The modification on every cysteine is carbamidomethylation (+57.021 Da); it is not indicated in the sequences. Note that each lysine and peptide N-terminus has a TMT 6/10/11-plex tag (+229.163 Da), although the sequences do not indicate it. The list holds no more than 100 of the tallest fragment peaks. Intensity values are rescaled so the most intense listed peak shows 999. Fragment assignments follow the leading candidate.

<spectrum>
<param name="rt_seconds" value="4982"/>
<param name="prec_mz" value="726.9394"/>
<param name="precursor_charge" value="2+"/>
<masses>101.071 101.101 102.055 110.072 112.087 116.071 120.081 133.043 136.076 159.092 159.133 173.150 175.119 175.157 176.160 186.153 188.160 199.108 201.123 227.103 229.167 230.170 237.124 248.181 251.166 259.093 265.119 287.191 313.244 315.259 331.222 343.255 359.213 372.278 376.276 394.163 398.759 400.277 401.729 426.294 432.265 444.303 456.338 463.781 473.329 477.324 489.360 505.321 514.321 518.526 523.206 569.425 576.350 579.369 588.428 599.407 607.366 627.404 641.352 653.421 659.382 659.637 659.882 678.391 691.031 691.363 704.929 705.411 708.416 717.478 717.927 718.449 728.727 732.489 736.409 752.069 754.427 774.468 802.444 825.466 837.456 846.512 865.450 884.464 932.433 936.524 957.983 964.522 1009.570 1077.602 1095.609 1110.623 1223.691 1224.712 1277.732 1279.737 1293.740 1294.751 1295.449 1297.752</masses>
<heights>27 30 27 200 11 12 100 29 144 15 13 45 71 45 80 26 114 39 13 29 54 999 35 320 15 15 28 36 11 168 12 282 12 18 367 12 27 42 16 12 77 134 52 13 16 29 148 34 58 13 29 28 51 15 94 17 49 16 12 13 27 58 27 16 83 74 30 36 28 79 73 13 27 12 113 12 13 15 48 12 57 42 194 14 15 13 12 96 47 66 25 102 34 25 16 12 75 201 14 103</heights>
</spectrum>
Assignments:
  376.276 y(1) +K
  489.360 y(2) +L
  588.428 y(3) +V
  717.478 y(4) +E
  846.512 y(5) +E
  1009.570 y(6) +Y
  1110.623 y(7) +T
  343.255 b(1) +L
  444.303 b(2) +T
  607.366 b(3) +Y
  736.409 b(4) +E
  865.450 b(5) +E
  964.522 b(6) +V
  1077.602 b(7) +L
  426.294 b(2)-H2O
  315.259 a(1)
  579.369 a(3)
  708.416 a(4)
  837.456 a(5)
  936.524 a(6)
  394.163 int TYE
  523.206 int TYEE
  102.055 E immonium
  136.076 Y immonium
  230.170 intact tag
Best match: LTYEEVLK
How sure: firm
Could also be: none
Chemical formula: C62[13C]8H115N11[15N]2O19 | Theoretical neutral mass: 1451.8641 Da | Precursor mass error: +0.1 ppm | Cleavages seen: 7 of 7 | Protein's organism: Felis catus | Observed mass: 1451.864 Da | Order not shown by the fragments: none

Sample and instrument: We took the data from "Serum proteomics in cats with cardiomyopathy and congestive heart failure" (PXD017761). Sample species: Felis catus. The sample: material: serum. Proteolysis: trypsin. Instrument: Q Exactive.